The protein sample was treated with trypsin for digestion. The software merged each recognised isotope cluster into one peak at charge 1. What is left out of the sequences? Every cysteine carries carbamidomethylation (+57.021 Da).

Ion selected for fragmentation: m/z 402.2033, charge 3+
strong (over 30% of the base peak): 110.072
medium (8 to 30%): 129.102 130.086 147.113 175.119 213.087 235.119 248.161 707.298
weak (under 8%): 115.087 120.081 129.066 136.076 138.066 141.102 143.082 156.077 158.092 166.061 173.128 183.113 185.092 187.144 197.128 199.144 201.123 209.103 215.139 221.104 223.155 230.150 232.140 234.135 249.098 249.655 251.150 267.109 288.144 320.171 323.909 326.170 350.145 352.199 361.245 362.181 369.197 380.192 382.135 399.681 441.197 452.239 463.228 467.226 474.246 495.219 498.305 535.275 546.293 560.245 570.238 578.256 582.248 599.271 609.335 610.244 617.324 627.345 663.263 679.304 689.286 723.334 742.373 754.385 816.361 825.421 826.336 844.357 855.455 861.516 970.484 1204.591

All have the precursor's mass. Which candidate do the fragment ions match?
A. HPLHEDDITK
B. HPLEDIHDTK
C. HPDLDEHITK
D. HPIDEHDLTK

C fits best. Match counts for b and y ions: 6 for A, 4 for B, 15 for C and 8 for D.

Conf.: 0.99
Peak annotations:
immonium H: 110.07
y1-H2O: 129.10
y1-NH3: 130.09
y1: 147.11
PD-CO internal: 185.09
IT-CO internal: 187.14
IT-H2O internal: 197.13
PD internal: 213.09
IT internal: 215.14
HI-CO internal: 223.16
y2-H2O: 230.15
b2: 235.12
y2: 248.16
EH-H2O internal: 249.10
y4 2+: 249.66
HI internal: 251.15
EH internal: 267.11
PDL internal: 326.17
b3: 350.15
HIT internal: 352.20
y3: 361.25
EHI-H2O internal: 362.18
EHI internal: 380.19
DEH internal: 382.14
PDLD internal: 441.20
b4: 463.23
LDEH internal: 495.22
y4: 498.31
b5-H2O: 560.25
PDLDE internal: 570.24
b5: 578.26
y5-H2O: 609.34
y5: 627.35
a6: 679.30
b6-H2O: 689.29
b6: 707.30
y6: 742.37
a7: 816.36
b7: 844.36
y7: 855.46
y8: 970.48
precursor: 1204.59